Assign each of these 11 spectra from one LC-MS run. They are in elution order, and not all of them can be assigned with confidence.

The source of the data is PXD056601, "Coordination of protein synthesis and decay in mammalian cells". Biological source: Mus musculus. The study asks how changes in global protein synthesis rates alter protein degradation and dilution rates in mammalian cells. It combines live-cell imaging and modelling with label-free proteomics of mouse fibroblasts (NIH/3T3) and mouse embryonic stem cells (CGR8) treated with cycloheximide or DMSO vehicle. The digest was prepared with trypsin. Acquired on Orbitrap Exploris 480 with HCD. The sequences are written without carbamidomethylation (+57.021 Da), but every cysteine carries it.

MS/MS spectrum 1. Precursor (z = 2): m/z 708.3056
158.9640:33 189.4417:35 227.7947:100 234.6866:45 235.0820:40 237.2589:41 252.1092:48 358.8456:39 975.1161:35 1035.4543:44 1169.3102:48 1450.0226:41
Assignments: y9 = 1035.45; b2 = 252.11; b2-NH3 = 235.08
What it could be:
#1 NHEGHEDDGHIR	tentative, 60%

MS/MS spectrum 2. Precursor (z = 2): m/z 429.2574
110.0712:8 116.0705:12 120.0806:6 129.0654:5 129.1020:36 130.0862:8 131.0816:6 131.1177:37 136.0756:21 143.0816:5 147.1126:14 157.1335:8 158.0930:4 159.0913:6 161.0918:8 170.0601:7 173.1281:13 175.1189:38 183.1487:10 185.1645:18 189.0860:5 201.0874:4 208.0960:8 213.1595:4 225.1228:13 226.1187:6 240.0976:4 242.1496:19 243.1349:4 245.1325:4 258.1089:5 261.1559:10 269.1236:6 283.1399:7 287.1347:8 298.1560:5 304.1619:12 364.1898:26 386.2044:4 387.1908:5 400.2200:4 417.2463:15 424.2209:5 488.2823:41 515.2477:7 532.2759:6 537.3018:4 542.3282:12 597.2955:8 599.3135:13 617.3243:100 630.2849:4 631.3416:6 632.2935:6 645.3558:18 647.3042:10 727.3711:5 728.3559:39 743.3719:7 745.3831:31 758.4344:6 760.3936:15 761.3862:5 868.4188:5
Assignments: y1 = 147.11; y4 = 532.28; y5 = 645.36; y6 = 758.43; b2 = 213.16; y1-H2O = 129.10; y1-NH3 = 130.09; y3-H2O = 386.20; y3-NH3 = 387.19; y4-NH3 = 515.25; a2 = 185.16
What it could be:
#1 VLLQQEK	good, 90%
Probable co-eluting peptide: LQEALER (2+, m/z 429.74): y1 = 175.12; b2 = 242.15; y2 = 304.16; y3 = 417.25; y4 = 488.28; y5 = 617.32; y6 = 745.38

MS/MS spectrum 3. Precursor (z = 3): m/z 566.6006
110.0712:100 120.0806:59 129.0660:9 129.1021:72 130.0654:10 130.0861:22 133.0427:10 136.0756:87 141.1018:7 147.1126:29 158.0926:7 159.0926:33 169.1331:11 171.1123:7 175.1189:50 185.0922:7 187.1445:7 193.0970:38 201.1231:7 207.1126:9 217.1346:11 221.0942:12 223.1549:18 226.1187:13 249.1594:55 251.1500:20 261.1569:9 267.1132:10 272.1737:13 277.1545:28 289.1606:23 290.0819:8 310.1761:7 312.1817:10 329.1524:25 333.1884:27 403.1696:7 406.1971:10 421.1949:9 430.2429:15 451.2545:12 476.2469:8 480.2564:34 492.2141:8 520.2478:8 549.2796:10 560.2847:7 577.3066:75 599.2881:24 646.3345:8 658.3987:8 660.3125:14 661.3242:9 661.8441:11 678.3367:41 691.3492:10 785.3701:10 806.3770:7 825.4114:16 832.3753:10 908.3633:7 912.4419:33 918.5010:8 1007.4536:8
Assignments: y1 = 175.12; y3 = 333.19; y4 = 480.26; y5 = 577.31; y5(2+) = 289.16; y6 = 691.35; y7 = 806.38; b5 = 520.25; b10 = 1007.45; y1-NH3 = 158.09; y5-NH3 = 560.28; b7-H2O = 660.31; a2 = 169.13; imm(H) = 110.07; imm(F) = 120.08
What it could be:
#1 VPGHEASVDDNPFGTR	good, 90%

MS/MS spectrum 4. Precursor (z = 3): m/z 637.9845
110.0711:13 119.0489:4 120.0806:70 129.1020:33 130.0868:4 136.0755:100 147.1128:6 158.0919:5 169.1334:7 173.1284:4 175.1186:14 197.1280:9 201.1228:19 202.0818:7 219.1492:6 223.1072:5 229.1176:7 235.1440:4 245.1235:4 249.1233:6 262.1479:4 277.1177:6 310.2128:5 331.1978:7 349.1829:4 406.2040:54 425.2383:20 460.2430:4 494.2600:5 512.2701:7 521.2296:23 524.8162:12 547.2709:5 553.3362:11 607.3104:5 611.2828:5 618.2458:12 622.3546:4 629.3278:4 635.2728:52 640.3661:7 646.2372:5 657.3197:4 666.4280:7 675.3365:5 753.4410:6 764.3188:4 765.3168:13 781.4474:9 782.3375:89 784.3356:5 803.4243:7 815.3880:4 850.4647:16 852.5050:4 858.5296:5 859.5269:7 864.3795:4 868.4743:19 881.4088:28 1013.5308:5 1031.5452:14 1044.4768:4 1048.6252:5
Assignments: y1 = 175.12; y2 = 262.15; y3 = 349.18; y4 = 406.20; y5 = 521.23; y6 = 635.27; y7 = 782.34; y8 = 881.41; y9 = 1044.48; b2 = 229.12; b5 = 553.34; b7 = 781.45; b8 = 868.47; b9 = 1031.55; y1-NH3 = 158.09; y2-NH3 = 245.12; y6-NH3 = 618.25; y7-NH3 = 765.32; y8-NH3 = 864.38; b8-H2O = 850.46; b9-H2O = 1013.53; a2 = 201.12; internal PV-CO = 169.13; internal PV = 197.13; internal PVL = 310.21; internal PVLD = 425.24; internal PVLDS = 512.27; internal PVLDSY = 675.34; imm(F) = 120.08; imm(Y) = 136.08
What it could be:
#1 DLKPVLDSYVFNDGSSR	firm, 99%

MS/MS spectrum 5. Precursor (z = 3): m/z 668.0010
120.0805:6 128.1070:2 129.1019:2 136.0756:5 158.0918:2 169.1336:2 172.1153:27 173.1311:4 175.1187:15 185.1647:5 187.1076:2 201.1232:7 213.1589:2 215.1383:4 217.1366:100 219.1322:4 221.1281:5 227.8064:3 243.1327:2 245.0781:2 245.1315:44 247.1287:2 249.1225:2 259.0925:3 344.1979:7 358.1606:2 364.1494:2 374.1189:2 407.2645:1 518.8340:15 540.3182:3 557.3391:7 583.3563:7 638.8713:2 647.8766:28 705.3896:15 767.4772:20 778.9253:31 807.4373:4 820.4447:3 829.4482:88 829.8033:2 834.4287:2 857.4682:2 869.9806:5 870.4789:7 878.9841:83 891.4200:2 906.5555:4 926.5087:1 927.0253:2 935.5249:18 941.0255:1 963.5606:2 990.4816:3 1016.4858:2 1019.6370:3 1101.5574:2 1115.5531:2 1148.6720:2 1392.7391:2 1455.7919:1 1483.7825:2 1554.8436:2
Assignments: y8 = 1016.49; y9 = 1115.55; b2 = 243.13; b3 = 358.16; y1-H2O = 129.10; a2 = 215.14; imm(F) = 120.08; imm(Y) = 136.08
What it could be:
#1 LEDLSESIVNDFAYMKK	good, 90%

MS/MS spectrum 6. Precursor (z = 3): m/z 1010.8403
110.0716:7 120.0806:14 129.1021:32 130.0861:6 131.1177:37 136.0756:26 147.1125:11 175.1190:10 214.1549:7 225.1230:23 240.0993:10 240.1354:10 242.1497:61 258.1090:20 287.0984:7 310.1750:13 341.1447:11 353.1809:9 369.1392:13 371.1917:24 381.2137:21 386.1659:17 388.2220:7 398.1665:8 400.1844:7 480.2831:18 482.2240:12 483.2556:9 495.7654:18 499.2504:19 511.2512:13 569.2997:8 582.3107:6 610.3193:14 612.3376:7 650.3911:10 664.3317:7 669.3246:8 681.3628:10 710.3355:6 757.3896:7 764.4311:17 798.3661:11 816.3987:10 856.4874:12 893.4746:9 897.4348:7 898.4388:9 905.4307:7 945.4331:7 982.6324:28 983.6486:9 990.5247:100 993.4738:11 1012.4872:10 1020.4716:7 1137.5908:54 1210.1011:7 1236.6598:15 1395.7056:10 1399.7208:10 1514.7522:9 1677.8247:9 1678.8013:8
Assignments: y1 = 147.11; y2 = 310.18; y3 = 381.21; y4 = 480.28; y6 = 650.39; y7 = 764.43; y8 = 893.47; y9 = 990.52; y9(2+) = 495.77; y10 = 1137.59; y10(2+) = 569.30; y11 = 1236.66; y12 = 1399.72; y13 = 1514.75; y14 = 1677.82; y21(2+) = 1210.10; b2 = 242.15; b3 = 371.19; b4 = 499.25; b5 = 612.34; b14(2+) = 816.40; y1-H2O = 129.10; y1-NH3 = 130.09; y11-NH3(2+) = 610.32; b2-NH3 = 225.12; b3-H2O = 353.18; b4-NH3 = 482.22; b17-NH3(2+) = 1012.49; a2 = 214.15; internal QE-H2O = 240.10; internal QE = 258.11; internal GND = 287.10; internal PEN = 341.14; internal QEQ = 386.17; internal PENG = 398.17; internal LGND = 400.18; internal PENGL = 511.25; imm(F) = 120.08; imm(Y) = 136.08
What it could be:
#1 LQEQLGNDVVEKYDYVFPENGLVAYK	firm, 99%

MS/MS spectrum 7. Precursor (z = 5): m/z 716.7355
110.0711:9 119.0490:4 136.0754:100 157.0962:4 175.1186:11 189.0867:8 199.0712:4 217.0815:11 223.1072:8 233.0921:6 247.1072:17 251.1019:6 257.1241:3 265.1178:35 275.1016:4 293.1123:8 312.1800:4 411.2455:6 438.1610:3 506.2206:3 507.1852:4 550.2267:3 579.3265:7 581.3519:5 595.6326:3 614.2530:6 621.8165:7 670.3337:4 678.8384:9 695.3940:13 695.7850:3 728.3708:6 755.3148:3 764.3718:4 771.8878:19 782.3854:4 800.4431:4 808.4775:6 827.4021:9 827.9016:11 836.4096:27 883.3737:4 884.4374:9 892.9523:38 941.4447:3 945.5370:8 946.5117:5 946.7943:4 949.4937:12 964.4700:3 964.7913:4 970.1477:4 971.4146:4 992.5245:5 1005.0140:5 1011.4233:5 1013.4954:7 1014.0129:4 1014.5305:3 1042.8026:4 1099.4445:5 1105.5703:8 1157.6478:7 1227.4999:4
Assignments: y1 = 175.12; y2 = 312.18; y3 = 411.25; y5 = 581.35; y6 = 695.39; y7 = 808.48; y8 = 945.54; y9 = 1105.57; y10(2+) = 621.82; y11(2+) = 678.84; y12(2+) = 728.37; y13(2+) = 771.89; y14(2+) = 836.41; y15(2+) = 892.95; y15(3+) = 595.63; y16(2+) = 949.49; y22(3+) = 884.44; y25(3+) = 970.15; b2 = 293.11; y14-H2O(2+) = 827.40; y14-NH3(2+) = 827.90; y17-NH3(2+) = 1005.01; b2-H2O = 275.10; b3-H2O = 438.16; a2 = 265.12; internal SE-CO = 189.09; internal SE-H2O = 199.07; internal SE = 217.08; internal YS-CO = 223.11; internal YS-H2O = 233.09; internal YS = 251.10; internal QQ = 257.12; imm(H) = 110.07; imm(Y) = 136.08
What it could be:
#1 EYYSEADASHCIQQILESVNHCHLNGIVHR	firm, 99%
Probable co-eluting peptide: SPPHIYSPIPFLGHAIAFGK (3+, m/z 717.06): b7 = 782.39; y8 = 800.44; b9 = 992.52; y11 = 1157.65

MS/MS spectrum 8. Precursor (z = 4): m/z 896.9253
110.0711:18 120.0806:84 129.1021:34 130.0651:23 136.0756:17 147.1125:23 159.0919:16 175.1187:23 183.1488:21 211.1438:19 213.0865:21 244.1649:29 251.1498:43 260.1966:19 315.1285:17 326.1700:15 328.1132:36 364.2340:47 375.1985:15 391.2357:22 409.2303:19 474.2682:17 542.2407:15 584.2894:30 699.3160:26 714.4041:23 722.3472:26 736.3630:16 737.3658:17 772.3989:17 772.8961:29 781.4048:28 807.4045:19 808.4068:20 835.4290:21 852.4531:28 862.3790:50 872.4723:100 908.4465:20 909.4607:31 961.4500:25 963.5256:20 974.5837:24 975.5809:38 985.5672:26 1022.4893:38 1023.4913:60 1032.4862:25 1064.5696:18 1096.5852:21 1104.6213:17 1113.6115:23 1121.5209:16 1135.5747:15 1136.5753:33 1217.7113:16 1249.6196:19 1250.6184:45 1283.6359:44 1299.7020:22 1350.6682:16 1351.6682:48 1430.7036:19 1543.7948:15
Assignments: y1 = 175.12; y6 = 584.29; y7 = 699.32; y8 = 862.38; y9 = 961.45; y10 = 1032.49; b10(2+) = 542.24; b21-NH3(2+) = 1121.52; imm(H) = 110.07; imm(F) = 120.08; imm(Y) = 136.08; imm(W) = 159.09
What it could be:
#1 VEMEDAHTAVVGIPHGLDNWSFFAVYDGHAGSR	tentative, 60%
Probable co-eluting peptide: DDPLTNLNTAFDVAER (2+, m/z 895.93): b3 = 328.11; y3 = 375.20; y4 = 474.27; y6 = 736.36; y7 = 807.40; y8 = 908.45; y9 = 1022.49; y10 = 1135.57; y11 = 1249.62; y12 = 1350.67

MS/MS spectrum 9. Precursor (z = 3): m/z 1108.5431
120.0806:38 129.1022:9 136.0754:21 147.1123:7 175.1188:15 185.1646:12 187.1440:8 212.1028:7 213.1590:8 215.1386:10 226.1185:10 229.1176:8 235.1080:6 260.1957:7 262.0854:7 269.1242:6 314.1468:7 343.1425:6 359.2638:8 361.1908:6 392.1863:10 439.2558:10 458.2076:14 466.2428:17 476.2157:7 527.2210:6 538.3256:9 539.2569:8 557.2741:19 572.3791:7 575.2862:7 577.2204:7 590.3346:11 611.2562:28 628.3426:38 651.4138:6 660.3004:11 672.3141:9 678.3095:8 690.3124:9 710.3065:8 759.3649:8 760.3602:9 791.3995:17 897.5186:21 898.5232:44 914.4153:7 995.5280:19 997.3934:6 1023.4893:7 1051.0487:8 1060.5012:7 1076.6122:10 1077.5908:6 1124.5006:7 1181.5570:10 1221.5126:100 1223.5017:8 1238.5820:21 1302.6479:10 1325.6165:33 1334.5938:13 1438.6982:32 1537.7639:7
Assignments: y1 = 175.12; y4 = 466.24; y6 = 710.31; y12 = 1221.51; y12(2+) = 611.26; y13 = 1334.59; b2 = 215.14; b4 = 476.22; b5 = 575.29; y3-NH3 = 392.19; b4-H2O = 458.21; b5-H2O = 557.27; b9-H2O = 995.53; a2 = 187.14; internal PIID = 439.26; internal PIIDV = 538.33; imm(Y) = 136.08
What it could be:
#1 TICTVPIIDVISGNTYEIIPQGGGDEDGYAR	good, 90%

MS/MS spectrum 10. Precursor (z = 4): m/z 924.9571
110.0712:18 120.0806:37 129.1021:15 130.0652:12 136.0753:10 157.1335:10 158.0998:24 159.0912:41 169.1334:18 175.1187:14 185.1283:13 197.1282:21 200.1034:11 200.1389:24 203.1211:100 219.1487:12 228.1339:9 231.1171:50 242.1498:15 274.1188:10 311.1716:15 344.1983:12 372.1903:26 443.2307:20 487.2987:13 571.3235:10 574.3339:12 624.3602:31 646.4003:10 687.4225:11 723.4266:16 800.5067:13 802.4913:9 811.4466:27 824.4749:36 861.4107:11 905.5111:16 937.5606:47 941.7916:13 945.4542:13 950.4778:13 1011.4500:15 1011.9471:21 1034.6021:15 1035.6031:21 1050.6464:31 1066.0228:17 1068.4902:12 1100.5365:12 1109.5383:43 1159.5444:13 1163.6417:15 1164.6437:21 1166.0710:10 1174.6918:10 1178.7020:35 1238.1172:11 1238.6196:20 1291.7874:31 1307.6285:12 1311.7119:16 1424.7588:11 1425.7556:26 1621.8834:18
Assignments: y1 = 175.12; y4 = 487.30; y5 = 624.36; y6 = 723.43; y7 = 824.47; y8 = 937.56; y9 = 1050.65; y10 = 1178.70; y11 = 1291.79; y11(2+) = 646.40; y14(2+) = 802.49; b2 = 231.12; b3 = 344.20; a2 = 203.12; imm(H) = 110.07; imm(Y) = 136.08
What it could be:
#1 MVLTEMPYHSEEEEEQMAQILQILTVHAQLR	good, 90%
Probable co-eluting peptide: NLPVNFESFLLTQVAR (2+, m/z 924.50): b2 = 228.13; y5 = 574.33; y9 = 1034.60; y10 = 1163.64; y12 = 1424.76

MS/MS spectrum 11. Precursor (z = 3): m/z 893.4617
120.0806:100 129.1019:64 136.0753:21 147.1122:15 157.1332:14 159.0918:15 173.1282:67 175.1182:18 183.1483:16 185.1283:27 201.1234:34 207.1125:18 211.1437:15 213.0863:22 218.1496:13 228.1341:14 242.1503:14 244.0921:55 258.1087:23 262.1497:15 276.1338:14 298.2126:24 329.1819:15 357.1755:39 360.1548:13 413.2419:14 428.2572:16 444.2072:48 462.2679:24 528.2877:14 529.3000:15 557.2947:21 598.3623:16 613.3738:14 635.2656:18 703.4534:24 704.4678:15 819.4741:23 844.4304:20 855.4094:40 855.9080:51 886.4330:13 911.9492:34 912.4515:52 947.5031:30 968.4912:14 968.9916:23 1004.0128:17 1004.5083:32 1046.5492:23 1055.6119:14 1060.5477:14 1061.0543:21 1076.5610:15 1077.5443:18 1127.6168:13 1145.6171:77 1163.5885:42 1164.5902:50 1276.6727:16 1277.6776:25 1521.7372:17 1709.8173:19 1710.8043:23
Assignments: y1 = 147.11; y2 = 218.15; y7 = 819.47; y9 = 1055.61; b5 = 635.27; y1-H2O = 129.10; y2-NH3 = 201.12; b2-H2O = 213.09; b3-H2O = 360.15; imm(F) = 120.08
What it could be:
#1 (ac)-TSFQEVQLQTSNFAHVIFQNVAK	tentative, 60%
Probable co-eluting peptide: SLQDIIAILGMDELSEEDKLTVSR (3+, m/z 892.46): y1 = 175.12; y2 = 262.15; b3 = 329.18; b4 = 444.21; y4 = 462.27; b5 = 557.29; y9 = 1076.56; y10 = 1163.59; y11 = 1276.67